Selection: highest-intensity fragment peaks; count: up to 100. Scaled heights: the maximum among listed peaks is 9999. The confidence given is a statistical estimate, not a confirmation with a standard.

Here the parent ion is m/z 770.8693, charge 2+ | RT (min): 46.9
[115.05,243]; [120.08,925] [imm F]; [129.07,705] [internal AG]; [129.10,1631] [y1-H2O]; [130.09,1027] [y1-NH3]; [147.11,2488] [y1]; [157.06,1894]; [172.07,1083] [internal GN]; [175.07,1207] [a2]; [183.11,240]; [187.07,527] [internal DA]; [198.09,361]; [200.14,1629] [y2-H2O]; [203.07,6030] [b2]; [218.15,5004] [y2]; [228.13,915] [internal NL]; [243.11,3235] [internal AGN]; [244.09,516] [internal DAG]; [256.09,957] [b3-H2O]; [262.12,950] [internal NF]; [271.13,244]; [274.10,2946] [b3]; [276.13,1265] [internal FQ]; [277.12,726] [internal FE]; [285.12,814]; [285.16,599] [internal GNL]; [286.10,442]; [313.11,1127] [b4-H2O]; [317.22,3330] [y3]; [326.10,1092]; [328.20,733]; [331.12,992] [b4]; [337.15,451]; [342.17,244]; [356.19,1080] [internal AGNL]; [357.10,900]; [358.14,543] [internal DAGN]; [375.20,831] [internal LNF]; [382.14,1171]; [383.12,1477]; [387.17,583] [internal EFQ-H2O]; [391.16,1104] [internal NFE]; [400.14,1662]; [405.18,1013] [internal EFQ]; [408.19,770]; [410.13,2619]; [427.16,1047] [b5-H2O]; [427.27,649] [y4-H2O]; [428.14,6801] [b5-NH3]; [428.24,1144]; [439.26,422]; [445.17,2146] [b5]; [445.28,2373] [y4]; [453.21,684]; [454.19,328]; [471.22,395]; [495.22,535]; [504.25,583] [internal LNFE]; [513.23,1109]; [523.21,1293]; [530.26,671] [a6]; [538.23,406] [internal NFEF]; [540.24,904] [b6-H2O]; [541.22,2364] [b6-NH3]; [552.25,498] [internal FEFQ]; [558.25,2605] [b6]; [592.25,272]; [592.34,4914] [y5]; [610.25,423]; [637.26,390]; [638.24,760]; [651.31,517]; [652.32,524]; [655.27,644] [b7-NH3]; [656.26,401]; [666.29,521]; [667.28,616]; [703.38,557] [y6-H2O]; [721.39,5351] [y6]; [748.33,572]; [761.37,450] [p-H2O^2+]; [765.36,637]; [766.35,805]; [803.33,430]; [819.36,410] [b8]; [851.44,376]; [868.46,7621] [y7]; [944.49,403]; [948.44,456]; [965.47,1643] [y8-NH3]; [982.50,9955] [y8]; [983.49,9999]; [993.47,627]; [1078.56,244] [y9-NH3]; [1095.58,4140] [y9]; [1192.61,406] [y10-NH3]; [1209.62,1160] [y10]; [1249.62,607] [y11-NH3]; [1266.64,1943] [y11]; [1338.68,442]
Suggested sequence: SDAGNLNFEFQVAK via the M+1 peak, high, 90%
Mods: none; Matched intensity: 72%; Protein: E3 SUMO-protein ligase RanBP2 (RANBP2, P49792)

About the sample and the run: Species sampled: Homo sapiens. Proteolytic enzyme: trypsin. Fragmentation was done with HCD.